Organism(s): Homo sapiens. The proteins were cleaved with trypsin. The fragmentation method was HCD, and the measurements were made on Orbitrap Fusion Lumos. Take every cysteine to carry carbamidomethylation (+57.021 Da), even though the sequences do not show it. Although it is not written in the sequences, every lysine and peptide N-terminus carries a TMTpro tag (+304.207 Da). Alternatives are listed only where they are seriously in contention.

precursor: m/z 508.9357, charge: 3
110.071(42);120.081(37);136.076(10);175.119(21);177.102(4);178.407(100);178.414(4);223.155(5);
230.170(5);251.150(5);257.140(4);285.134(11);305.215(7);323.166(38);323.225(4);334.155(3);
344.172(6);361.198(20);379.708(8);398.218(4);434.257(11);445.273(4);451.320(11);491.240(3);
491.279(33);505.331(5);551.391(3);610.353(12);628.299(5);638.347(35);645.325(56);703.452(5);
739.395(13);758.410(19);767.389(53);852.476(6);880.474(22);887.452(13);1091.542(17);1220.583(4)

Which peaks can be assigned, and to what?
110.071 is imm. H, 120.081 is imm. F, 175.119 is y1, 223.155 is internal LH-CO, 251.150 is internal LH, 257.140 is internal HF-CO, 285.134 is internal HF, 305.215 is cleaved tag, 323.166 is y4++, 334.155 is internal FW, 344.172 is y2-NH3, 361.198 is y2, 379.708 is y5++, 398.218 is internal LHF, 434.257 is b1, 491.240 is y3-NH3, 491.279 is b2, 610.353 is a3, 628.299 is y4-NH3, 638.347 is b3, 645.325 is y4, 739.395 is a4, 758.410 is y5, 767.389 is b4, 852.476 is a5, 880.474 is b5, 887.452 is y6, 1091.542 is y8

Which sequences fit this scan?
EGFELHFWR, probability 99%

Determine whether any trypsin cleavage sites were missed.
None were missed.

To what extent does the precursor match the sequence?
From the calculated m/z, 508.9355, an error of +0.4 ppm follows.